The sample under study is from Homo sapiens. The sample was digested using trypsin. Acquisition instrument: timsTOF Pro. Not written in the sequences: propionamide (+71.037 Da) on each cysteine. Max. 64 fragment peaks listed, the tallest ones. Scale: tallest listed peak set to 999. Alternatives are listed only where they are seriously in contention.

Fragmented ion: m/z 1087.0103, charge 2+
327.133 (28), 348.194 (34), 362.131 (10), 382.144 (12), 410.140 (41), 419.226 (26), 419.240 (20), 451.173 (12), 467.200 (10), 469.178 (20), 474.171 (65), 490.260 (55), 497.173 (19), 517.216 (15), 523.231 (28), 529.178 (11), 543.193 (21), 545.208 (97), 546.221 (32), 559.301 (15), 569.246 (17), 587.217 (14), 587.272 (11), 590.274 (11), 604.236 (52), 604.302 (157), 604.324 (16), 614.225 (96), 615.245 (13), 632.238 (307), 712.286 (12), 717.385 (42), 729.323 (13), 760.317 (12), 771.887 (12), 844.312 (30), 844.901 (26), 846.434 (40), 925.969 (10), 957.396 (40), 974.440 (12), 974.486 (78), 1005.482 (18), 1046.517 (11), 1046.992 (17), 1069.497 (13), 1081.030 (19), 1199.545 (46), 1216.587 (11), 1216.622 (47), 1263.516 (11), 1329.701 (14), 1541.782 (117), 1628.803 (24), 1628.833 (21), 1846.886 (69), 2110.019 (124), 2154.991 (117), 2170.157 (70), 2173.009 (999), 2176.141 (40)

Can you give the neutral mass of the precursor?
Subtract 1.00728 from the m/z and multiply the result by 2: 2172.006 Da.

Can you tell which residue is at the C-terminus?
Lysine, symbol K.

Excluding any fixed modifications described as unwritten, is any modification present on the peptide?
Yes. Modification(s): oxidation on M3.

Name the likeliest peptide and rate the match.
1) YYM[Oxidation]ASPDLEIQEINAANSK: 0.99

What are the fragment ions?
2173.009	precursor
632.238	b5
604.302	y6
1541.782	y14
545.208	b4
614.225	b5-H2O
974.486	y9
1846.886	y17
474.171	b3
490.260	y5
1216.622	y11
1199.545	b10
717.385	y7
846.434	y8
957.396	b8
348.194	y3
844.312	b7
327.133	b2
419.226	y4
1628.803	y15
469.178	int(YM[Oxidation]AS)
1005.482	y18^2
517.216	a4
1329.701	y12
382.144	int(YM[Oxidation]A)
587.272	y6-NH3

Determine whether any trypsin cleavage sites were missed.
No site was missed.

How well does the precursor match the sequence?
The m/z calculates to 1087.0095, so the error is +0.7 ppm.

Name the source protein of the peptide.
[Pyruvate dehydrogenase (acetyl-transferring)] kinase isozyme 2, mitochondrial (PDK2, Q15119), residues 215 to 233.